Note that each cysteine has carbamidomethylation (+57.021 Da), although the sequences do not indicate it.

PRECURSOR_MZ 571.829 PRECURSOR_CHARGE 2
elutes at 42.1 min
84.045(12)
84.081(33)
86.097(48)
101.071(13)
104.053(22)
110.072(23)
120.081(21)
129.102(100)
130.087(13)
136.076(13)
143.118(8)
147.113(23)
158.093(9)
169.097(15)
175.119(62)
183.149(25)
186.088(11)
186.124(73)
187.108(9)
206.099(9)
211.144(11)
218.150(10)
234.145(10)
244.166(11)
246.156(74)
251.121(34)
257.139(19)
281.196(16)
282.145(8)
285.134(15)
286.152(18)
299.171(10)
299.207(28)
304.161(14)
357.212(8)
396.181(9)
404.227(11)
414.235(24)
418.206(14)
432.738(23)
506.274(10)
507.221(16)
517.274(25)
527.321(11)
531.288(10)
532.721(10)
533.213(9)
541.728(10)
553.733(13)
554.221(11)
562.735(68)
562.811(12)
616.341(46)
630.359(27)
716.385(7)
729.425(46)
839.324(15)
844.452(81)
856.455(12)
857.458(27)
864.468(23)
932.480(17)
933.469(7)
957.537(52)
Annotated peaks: y1 +R (175.119) | y2 +A (246.156) | y4 +GD (418.206) | y5 +V (517.274) | y6 +V (616.341) | y7 +I (729.425) | y8 +D (844.452) | y9 +I (957.537) | b2 +GK (186.124) | b3 +I (299.207) | b4 +D (414.235) | b5 +I (527.321) | y1-NH3 (158.093) | b2-NH3 (169.097) | b3-H2O (281.196) | internal-KID (357.212) | imm(K-NH3) (84.081) | imm(L/I) (86.097)
Assignment: GKIDIVVGDAR 99%
Elemental formula: C49H87N15O16
Calculated monoisotopic mass: 1141.6455 Da
Share of listed intensity explained: 45%
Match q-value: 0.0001

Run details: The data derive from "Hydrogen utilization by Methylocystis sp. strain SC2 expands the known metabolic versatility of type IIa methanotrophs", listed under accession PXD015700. The sample analysed here came from Methylocystis hydrogenophila. The sample: strain: SC2; material: cells. The protein sample was treated with trypsin for digestion. Instrument of acquisition: Q Exactive.